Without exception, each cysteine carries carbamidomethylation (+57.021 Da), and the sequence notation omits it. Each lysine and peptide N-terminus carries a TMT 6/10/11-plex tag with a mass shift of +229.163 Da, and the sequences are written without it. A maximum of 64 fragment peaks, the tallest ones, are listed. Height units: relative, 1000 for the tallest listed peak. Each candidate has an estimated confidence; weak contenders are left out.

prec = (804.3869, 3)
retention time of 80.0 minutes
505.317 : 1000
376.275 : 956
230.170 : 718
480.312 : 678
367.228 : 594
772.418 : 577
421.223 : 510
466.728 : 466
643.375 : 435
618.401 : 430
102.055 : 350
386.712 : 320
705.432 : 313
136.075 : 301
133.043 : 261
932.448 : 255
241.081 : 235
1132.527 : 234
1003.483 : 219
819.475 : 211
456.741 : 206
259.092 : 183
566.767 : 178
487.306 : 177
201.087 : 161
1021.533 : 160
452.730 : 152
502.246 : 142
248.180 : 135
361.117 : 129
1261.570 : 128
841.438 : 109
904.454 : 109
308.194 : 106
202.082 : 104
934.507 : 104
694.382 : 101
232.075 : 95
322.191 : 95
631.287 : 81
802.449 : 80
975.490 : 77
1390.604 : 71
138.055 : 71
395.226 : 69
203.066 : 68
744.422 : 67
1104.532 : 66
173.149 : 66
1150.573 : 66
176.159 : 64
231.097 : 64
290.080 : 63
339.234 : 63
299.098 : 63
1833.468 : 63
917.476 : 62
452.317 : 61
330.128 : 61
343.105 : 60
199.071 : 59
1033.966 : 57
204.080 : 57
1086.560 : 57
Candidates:
1. HLYECAEEESDNSLEK, 0.99
Mods: only the fixed ones | Calculated mass: 2410.1364 Da | Precursor error: +1.0 ppm | Share of listed intensity explained: 86% | Backbone bonds with an ion: 15 of 15 | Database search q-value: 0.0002 | Protein match: GATOR2 complex protein MIOS (Mios, Q8VE19) | Location: 373-388 | Order not fixed by the main ion series: none
Ion assignments:
505.317 : 1000 <y2>
376.275 : 956 <y1>
230.170 : 718 <intact tag>
480.312 : 678 <b2>
367.228 : 594 <b1>
772.418 : 577 <b4>
421.223 : 510 <n/a>
466.728 : 466 <b5++>
643.375 : 435 <b3>
618.401 : 430 <y3>
102.055 : 350 <imm. E>
386.712 : 320 <b4++>
705.432 : 313 <y4>
136.075 : 301 <imm. Y>
133.043 : 261 <imm. C(cam)>
932.448 : 255 <b5>
241.081 : 235 <internal-EE-H2O>
1132.527 : 234 <b7>
1003.483 : 219 <b6>
819.475 : 211 <y5>
456.741 : 206 <n/a>
259.092 : 183 <internal-EE>
566.767 : 178 <b7++>
487.306 : 177 <y2-H2O>
201.087 : 161 <internal-AE>
1021.533 : 160 <y7>
452.730 : 152 <n/a>
502.246 : 142 <b6++>
248.180 : 135 <n/a>
361.117 : 129 <internal-ECA>
1261.570 : 128 <b8>
841.438 : 109 <n/a>
904.454 : 109 <a5>
308.194 : 106 <n/a>
202.082 : 104 <internal-NS>
934.507 : 104 <y6>
694.382 : 101 <n/a>
232.075 : 95 <internal-CA>
322.191 : 95 <b3++>
631.287 : 81 <b8++>
802.449 : 80 <y5-NH3>
975.490 : 77 <a6>
1390.604 : 71 <b9>
138.055 : 71 <n/a>
395.226 : 69 <n/a>
203.066 : 68 <internal-SD>
744.422 : 67 <a4>
1104.532 : 66 <a7>
173.149 : 66 <n/a>
1150.573 : 66 <y8>
176.159 : 64 <n/a>
231.097 : 64 <internal-EE-CO>
290.080 : 63 <internal-EC>
339.234 : 63 <a1>
299.098 : 63 <n/a>
1833.468 : 63 <n/a>
917.476 : 62 <y6-NH3>
452.317 : 61 <a2>
330.128 : 61 <internal-AEE>
343.105 : 60 <internal-ECA-H2O>
199.071 : 59 <n/a>
1033.966 : 57 <n/a>
204.080 : 57 <internal-CA-CO>
1086.560 : 57 <n/a>

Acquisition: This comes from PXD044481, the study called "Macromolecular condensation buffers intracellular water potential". The material is from Mus musculus. Recorded for this sample: material: primary lung fibroblasts; tmt channels: control, hypoosmotic, hyperosmotic, low temperature, high temperature (duplicates) mixed in one run. Protease: trypsin. Acquired on Q Exactive with HCD.